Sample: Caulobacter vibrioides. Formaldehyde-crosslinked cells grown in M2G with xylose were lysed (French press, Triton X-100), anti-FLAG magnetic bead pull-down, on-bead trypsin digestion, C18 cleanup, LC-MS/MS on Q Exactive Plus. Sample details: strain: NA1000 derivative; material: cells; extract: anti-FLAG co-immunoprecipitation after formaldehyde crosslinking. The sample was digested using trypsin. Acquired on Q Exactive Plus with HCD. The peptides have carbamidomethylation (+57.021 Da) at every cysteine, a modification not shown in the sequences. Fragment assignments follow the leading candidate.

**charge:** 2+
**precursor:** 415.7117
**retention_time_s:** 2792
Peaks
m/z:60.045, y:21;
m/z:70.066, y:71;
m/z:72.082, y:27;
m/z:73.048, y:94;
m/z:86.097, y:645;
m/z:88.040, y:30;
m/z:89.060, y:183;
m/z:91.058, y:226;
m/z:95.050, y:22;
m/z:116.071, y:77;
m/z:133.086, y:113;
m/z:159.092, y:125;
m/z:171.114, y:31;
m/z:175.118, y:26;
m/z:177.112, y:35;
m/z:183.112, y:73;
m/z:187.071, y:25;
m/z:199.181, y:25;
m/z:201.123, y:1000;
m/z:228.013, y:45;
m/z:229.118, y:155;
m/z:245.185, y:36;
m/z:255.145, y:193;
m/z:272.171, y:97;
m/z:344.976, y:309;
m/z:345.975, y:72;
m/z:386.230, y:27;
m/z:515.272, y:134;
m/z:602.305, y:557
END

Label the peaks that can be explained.
175.12 y1; 272.17 y2; 515.27 y4; 602.31 y5; 229.12 b2; 255.15 y2-NH3; 88.04 a1; 201.12 a2; 60.05 immonium S; 70.07 immonium P; 86.10 immonium L/I; 159.09 immonium W

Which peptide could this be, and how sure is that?
DLSGWPR
Confidence in the match: firm, 98%

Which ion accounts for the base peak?
m/z 201.123 corresponds to a2, i.e. the first 2 residues (DL), charge 1+, minus CO.

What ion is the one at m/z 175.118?
At m/z 175.118 the ion is y1, which denotes the last residue (R), charge 1+.

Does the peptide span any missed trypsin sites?
No, none.